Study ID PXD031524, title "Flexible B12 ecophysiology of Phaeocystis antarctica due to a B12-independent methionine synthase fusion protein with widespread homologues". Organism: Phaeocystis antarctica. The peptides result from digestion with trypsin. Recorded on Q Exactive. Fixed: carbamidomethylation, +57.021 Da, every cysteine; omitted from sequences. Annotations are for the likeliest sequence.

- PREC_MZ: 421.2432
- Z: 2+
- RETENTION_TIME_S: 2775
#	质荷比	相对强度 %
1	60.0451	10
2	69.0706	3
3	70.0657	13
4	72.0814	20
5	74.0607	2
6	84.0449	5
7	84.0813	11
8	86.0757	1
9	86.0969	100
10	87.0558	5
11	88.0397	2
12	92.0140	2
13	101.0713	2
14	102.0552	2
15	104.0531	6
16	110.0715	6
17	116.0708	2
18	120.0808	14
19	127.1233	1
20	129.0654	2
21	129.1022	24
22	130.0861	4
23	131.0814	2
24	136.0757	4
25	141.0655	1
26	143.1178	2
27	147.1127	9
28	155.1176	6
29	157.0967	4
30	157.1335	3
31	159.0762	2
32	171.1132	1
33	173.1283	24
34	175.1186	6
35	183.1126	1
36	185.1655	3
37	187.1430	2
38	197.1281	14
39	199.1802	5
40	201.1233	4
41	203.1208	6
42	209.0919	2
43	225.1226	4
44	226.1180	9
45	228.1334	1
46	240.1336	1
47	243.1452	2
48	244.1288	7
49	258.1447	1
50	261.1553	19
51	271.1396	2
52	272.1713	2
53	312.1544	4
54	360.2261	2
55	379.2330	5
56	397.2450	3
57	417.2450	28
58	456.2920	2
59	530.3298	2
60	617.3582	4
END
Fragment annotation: {"y1": 147.1127, "y2": 261.1553, "y3": 360.2261, "y4": 417.2450, "y5": 530.3298, "y6": 617.3582, "b2": 225.1226, "b3": 312.1544, "y1-H2O": 129.1022, "y1-NH3": 130.0861, "y2-H2O": 243.1452, "y2-NH3": 244.1288, "a1": 84.0449, "a2": 197.1281, "internal IG-CO": 143.1178, "internal GV": 157.0967, "internal IG": 171.1132, "internal LS-CO": 173.1283, "internal LS-H2O": 183.1126, "internal LS": 201.1233, "internal SIG-H2O": 240.1336, "internal SIG": 258.1447, "internal GVN": 271.1396, "imm. S": 60.0451, "imm. V": 72.0814, "imm. K-NH3": 84.0813, "imm. L/I": 86.0969, "imm. N": 87.0558, "imm. Q": 101.0713}
Best candidate: (pyro)-QLSIGVNK
Confidence: 99%
Next best: -
Molecular formula: C37H64N10O12
Calculated monoisotopic mass: 840.4705 Da
Precursor mass error: +1.6 ppm
Bond coverage: 6 of 7
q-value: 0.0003
Species: Phaeocystis antarctica
Order not shown by the fragments: Q1-L2